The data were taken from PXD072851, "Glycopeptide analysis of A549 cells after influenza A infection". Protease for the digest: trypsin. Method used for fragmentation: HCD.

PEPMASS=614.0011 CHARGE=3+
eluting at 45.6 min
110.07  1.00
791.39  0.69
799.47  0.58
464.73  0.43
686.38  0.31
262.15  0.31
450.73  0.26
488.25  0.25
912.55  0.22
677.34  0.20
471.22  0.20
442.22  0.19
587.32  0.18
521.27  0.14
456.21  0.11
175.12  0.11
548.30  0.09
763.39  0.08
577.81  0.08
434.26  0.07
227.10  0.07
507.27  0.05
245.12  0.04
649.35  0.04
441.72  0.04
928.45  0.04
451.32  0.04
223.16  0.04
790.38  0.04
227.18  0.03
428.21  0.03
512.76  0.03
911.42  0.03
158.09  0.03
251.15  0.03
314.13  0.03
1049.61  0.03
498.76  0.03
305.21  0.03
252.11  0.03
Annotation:
imm(H): 110.07
y1-NH3: 158.09
y1: 175.12
internal HL-CO: 223.16
internal PE: 227.10
internal LL: 227.18
y2-NH3: 245.12
internal HL: 251.15
internal NH: 252.11
y2: 262.15
intact tag: 305.21
internal PES: 314.13
b1: 434.26
b5-NH3++: 456.21
b5++: 464.73
y4-NH3: 471.22
y4: 488.25
b6-NH3++: 512.76
b6++: 521.27
b2: 548.30
b7++: 577.81
y5: 587.32
a3: 649.35
b3: 677.34
y6: 686.38
a4: 763.39
b4: 791.39
y7: 799.47
b5-NH3: 911.42
y8: 912.55
b5: 928.45
y9: 1049.61
Possible identities:
#1 [+304.2071]-ENENHLLVVPESR 99%
Modifications: a TMTpro tag on the N-terminus; Calculated mass: 1838.9811 Da; Error: +0.2 ppm; Share of listed intensity explained: 89%; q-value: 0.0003; Precursor neutral mass: 1838.981 Da